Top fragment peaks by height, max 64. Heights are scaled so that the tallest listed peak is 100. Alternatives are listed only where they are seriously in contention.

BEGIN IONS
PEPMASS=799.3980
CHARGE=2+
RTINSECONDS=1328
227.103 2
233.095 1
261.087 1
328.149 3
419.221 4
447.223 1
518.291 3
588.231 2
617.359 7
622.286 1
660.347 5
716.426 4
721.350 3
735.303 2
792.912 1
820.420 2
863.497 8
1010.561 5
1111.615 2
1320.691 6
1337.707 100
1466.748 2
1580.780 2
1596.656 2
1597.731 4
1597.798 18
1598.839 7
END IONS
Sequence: MEPETFFVVVNASK (99%)
Formula: C73H112N16O22S
Matched intensity: 82%
Cleavages seen: 9 of 13
Source protein: Aminomethyltransferase (gcvT, B2UNH2)
Observed mass: 1596.781 Da
Peak identities:
mz,ion
419.221,y(4)
518.291,y(5)
617.359,y(6)
716.426,y(7)
863.497,y(8)
1010.561,y(9)
1111.615,y(10)
1337.707,y(12)
1466.748,y(13)
261.087,b(2)
588.231,b(5)
735.303,b(6)
1320.691,y(12)-NH3
660.347,y(12)-H2O^2
233.095,a(2)
227.103,internal EP
328.149,internal PET
622.286,internal PETFF
721.350,internal PETFFV

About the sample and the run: The biological material was derived from Akkermansia muciniphila ATCC BAA-835. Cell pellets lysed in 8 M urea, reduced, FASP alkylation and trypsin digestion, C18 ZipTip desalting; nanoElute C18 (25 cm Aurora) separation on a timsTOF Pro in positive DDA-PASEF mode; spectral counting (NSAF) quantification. The sample: strain: ATCC BAA-835; treatment: monoculture; medium: BHI base medium; material: cell pellet; time: 24 h. Digestion was done with trypsin. MS instrument: timsTOF Pro.